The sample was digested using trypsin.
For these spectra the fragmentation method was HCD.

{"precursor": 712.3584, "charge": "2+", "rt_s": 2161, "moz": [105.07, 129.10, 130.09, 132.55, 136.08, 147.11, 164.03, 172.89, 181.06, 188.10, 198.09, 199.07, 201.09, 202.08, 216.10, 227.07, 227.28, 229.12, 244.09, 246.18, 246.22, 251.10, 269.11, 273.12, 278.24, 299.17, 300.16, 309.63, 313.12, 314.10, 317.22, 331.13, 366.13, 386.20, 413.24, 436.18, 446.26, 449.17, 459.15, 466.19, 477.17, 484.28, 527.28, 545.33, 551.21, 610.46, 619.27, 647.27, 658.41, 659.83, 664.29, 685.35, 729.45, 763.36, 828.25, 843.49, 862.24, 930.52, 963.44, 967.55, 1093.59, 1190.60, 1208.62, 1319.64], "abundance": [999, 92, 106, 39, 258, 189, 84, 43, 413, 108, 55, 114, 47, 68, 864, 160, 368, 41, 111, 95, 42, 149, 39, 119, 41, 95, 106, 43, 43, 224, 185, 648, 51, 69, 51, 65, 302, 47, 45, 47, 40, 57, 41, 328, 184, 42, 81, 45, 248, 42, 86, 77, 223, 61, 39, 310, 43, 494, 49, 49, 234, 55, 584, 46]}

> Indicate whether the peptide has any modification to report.
None.

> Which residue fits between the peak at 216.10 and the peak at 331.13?
The spacing comes out at 115.03. That corresponds to aspartate (D), residue mass 115.03.

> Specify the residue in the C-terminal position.
It is lysine (K).

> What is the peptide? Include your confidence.
SQDYSNAIVEAVK
Confidence: 99%

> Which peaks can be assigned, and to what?
- y1, 147.11
- y2, 246.18
- y3, 317.22
- y4, 446.26
- y5, 545.33
- y6, 658.41
- y7, 729.45
- y8, 843.49
- y9, 930.52
- y10, 1093.59
- y11, 1208.62
- b2, 216.10
- b3, 331.13
- y1-H2O, 129.10
- y1-NH3, 130.09
- y11-H2O, 1190.60
- y12-NH3, 1319.64
- y12-H2O++, 659.83
- b2-H2O, 198.09
- b2-NH3, 199.07
- b3-H2O, 313.12
- b3-NH3, 314.10
- b4-NH3, 477.17
- a2, 188.10
- int EA, 201.09
- int SN, 202.08
- int VE, 229.12
- int QD, 244.09
- int YS, 251.10
- int SNA, 273.12
- int NAI, 299.17
- int VEA, 300.16
- int DYS, 366.13
- int SNAI, 386.20
- int AIVE, 413.24
- int YSNA, 436.18
- imm(Y), 136.08

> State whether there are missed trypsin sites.
No.

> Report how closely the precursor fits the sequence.
Taking 712.3568 as the calculated m/z, the error equals +2.2 ppm.